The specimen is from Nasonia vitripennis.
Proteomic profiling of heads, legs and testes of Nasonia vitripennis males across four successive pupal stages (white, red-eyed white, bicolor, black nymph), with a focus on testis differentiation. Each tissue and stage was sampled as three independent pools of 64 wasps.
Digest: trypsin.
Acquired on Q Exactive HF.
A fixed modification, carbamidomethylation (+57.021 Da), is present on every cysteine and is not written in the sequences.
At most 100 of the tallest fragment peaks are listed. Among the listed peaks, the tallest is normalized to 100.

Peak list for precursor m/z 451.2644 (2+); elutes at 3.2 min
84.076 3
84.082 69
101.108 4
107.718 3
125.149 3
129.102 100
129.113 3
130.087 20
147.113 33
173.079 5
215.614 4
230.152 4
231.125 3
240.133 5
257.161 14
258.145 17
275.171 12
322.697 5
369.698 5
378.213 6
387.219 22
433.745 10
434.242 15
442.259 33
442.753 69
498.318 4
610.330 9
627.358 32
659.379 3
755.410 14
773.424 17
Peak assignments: 84.082 -> immonium K-NH3 | 101.108 -> a(1) | 129.102 -> y(1)-H2O | 129.113 -> immonium R | 130.087 -> y(1)-NH3 | 147.113 -> y(1) | 257.161 -> y(2)-H2O | 258.145 -> y(2)-NH3 | 275.171 -> y(2) | 369.698 -> b(6)-NH3(2+) | 378.213 -> b(6)(2+) | 387.219 -> y(6)(2+) | 442.259 -> precursor-H2O(2+) | 442.753 -> precursor-NH3(2+) | 498.318 -> b(4) | 610.330 -> b(5)-NH3 | 627.358 -> b(5) | 659.379 -> y(5) | 755.410 -> b(6) | 773.424 -> y(6)
Suggested sequence: KNRVEQK
Est. probability: 99%
Mods: none | Theoretical neutral mass: 900.5141 Da | Cleavages seen: 5 of 6 | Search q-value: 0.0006 | Neutral mass: 900.514 Da | Order not fixed by the main ion series: R3-V4